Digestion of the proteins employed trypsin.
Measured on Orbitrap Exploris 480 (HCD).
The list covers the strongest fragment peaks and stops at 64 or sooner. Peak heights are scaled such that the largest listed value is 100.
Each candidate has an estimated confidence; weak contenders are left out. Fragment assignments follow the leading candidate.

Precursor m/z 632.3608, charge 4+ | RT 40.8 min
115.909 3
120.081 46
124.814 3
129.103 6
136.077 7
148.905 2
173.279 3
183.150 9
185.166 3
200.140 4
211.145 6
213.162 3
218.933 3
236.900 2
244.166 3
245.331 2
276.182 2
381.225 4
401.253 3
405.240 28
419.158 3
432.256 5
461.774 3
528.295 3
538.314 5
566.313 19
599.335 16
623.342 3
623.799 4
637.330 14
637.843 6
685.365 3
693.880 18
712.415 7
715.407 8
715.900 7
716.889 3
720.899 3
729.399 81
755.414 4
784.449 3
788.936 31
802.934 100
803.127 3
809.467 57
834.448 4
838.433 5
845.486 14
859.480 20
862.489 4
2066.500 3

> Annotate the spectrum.
y2 = 244.166, y3 = 381.225, y4 = 528.295, y5 = 599.335, y6 = 712.415, y7 = 809.467, y7²⁺ = 405.240, y8²⁺ = 461.774, b6 = 755.414, b11²⁺ = 637.330, b12²⁺ = 693.880, b13²⁺ = 729.399, b14²⁺ = 802.934, b15²⁺ = 859.480, y1-H2O = 129.103, y13-NH3²⁺ = 720.899, b12-NH3²⁺ = 685.365, internal IP-CO = 183.150, internal IP = 211.145, internal PLAFH = 566.313, immonium F = 120.081

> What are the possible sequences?
LRELQDRTGGFLAFIPLAFHPK
Confidence: 99%
Competing matches: none close

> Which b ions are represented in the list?
b6, b11, b12, b13, b14 and b15.

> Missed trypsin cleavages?
The enzyme failed to cut after R2 and R7, giving a count of 2.